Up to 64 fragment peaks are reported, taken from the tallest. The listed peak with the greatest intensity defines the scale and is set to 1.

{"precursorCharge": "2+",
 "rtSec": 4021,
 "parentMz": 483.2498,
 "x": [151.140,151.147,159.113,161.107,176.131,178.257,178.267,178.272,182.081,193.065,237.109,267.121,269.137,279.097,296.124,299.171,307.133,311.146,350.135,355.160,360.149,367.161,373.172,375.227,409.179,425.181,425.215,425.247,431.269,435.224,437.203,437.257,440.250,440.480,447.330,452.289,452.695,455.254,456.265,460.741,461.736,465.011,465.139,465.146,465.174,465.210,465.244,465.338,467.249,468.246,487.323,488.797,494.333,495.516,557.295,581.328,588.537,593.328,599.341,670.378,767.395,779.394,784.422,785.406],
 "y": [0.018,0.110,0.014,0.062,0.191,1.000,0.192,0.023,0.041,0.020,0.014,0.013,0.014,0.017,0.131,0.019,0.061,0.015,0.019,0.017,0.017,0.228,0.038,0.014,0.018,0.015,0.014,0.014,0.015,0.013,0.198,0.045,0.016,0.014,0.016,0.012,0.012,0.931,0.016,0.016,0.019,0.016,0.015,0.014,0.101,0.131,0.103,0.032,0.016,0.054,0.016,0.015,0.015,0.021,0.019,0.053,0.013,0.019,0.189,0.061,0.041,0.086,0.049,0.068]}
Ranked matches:
1. SVADIIANY | 99%
Calculated monoisotopic mass: 964.4866 Da; Error: -1.6 ppm; Bond coverage: 5 of 8; Taxon: Homo sapiens; Neutral mass: 964.485 Da; Residues the ladder does not order: S1-V2, A3-D4
Fragment annotation: 182.08 -> y1 | 296.12 -> y2 | 367.16 -> y3 | 593.33 -> y5 | 779.39 -> y7 | 373.17 -> b4 | 599.34 -> b6 | 670.38 -> b7 | 784.42 -> b8 | 279.10 -> y2-NH3 | 350.14 -> y3-NH3 | 355.16 -> b4-H2O | 468.25 -> b5-H2O | 581.33 -> b6-H2O | 767.40 -> b8-NH3 | 159.11 -> a2 | 299.17 -> internal-IAN

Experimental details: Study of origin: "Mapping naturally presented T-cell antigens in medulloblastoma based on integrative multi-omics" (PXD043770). Organism(s): Homo sapiens. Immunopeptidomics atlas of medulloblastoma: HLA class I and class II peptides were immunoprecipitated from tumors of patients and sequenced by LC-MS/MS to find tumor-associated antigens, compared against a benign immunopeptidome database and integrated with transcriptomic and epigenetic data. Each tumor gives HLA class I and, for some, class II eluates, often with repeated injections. Conditions of this sample: material: brain tumor tissue; clinical group: medulloblastoma; extract: HLA class I immunoprecipitation (W6/32). Measurement was carried out with no protease digestion. Acquisition details: instrument Orbitrap Fusion Lumos, fragmentation CID.